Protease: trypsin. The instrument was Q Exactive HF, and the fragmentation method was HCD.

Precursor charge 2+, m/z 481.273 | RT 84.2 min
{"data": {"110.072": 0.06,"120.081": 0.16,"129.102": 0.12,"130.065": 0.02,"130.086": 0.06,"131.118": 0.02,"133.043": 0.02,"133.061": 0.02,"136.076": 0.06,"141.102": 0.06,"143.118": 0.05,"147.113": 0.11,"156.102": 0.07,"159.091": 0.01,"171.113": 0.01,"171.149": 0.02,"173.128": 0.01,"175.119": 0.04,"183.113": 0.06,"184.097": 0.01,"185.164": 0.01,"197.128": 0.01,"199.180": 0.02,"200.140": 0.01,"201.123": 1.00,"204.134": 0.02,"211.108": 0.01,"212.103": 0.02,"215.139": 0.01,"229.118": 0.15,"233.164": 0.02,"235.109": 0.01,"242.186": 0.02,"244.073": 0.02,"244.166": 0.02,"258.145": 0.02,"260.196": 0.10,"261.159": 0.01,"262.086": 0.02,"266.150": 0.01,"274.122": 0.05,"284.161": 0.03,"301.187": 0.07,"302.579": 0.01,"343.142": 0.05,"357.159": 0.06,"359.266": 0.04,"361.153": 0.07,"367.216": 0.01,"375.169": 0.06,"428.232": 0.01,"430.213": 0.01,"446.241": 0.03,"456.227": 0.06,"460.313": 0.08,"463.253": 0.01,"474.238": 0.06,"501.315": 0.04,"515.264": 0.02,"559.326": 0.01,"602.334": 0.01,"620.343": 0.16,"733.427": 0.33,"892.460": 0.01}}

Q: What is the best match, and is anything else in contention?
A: DILC(cam)TVLK
Est. probability: 0.99

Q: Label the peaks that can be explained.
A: y1 (147.113), y2 (260.196), y3 (359.266), y4 (460.313), y5 (620.343), y6 (733.427), y6^2 (367.216), b2 (229.118), y1-H2O (129.102), y1-NH3 (130.086), y2-H2O (242.186), y5-H2O (602.334), b2-H2O (211.108), a2 (201.123), int C(cam)T-H2O (244.073), int C(cam)T (262.086), int LC(cam) (274.122), int C(cam)TV-H2O (343.142), int LC(cam)T-H2O (357.159), int C(cam)TV (361.153), int LC(cam)T (375.169), int LC(cam)TV (474.238), immonium C(cam) (133.043)

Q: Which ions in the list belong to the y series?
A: y1, y2, y3, y4, y5 and y6.

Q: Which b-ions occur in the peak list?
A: b2.

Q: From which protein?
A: Eukaryotic translation initiation factor 5A (GEV33_012897, A0A8J6H8Q4), residues 571 to 578.